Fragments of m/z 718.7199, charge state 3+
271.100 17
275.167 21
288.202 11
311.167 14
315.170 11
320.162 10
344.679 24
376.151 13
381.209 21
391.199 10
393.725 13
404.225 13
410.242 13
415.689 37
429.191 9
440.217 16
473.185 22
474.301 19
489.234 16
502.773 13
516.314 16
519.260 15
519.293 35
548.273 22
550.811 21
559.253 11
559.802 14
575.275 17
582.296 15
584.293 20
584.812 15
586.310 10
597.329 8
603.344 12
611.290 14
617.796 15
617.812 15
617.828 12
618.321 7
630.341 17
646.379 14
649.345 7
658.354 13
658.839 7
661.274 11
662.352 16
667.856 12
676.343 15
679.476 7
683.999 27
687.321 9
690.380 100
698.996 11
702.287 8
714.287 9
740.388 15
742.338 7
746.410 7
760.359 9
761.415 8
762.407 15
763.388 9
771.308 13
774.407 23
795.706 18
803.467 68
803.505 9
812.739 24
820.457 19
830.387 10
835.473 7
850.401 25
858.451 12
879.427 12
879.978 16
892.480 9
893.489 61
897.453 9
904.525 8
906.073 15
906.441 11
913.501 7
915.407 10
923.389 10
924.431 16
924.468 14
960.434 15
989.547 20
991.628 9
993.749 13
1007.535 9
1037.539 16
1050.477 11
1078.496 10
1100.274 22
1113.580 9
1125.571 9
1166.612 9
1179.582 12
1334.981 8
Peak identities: 288.20 is y2, 315.17 is b5-H2O^2, 391.20 is int NYL, 393.73 is y7-NH3^2, 516.31 is y4, 519.29 is b4, 550.81 is y10-NH3^2, 586.31 is y5-NH3, 603.34 is y5, 617.81 is b10-H2O^2, 676.34 is b11^2, 690.38 is y6, 803.47 is y7, 906.44 is b7-H2O, 924.47 is b7, 989.55 is y9, 1037.54 is b8
Best candidate: KNYLQNYIQSVLSSIDLR, 0.99
Formula: C96H156N26O30 | Theoretical neutral mass: 2153.1481 Da | Precursor mass error: -4.7 ppm | Bonds covered: 9 of 17 | Neutral mass: 2153.138 Da | Residues whose order the peaks leave open: K1-L4, Q5-Y7, S10-V11, I15-D16, L17-R18

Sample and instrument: The digestion used trypsin. These spectra were measured on timsTOF Pro.